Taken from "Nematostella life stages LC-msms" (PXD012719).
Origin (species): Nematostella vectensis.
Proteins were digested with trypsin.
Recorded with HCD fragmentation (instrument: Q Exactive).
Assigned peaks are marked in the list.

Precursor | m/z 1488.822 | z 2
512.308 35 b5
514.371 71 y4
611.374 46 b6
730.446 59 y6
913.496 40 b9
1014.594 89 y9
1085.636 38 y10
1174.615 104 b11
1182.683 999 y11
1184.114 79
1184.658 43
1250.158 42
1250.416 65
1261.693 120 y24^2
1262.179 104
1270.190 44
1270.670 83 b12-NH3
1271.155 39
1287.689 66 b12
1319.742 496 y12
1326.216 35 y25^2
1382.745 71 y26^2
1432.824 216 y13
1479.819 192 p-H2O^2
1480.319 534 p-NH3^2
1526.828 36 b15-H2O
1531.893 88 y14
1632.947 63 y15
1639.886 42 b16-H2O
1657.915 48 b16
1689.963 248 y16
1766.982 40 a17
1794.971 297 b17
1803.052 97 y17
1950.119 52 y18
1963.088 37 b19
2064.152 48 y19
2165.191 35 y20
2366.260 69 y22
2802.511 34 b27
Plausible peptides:
1. VILEGVSNTNFLGTVIHPAGNISELLLR | 90%
Theoretical neutral mass: 2975.6444 Da
Intensity explained: 92%
Cleavages seen: 20 of 27
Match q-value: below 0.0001
Measured neutral mass: 2975.629 Da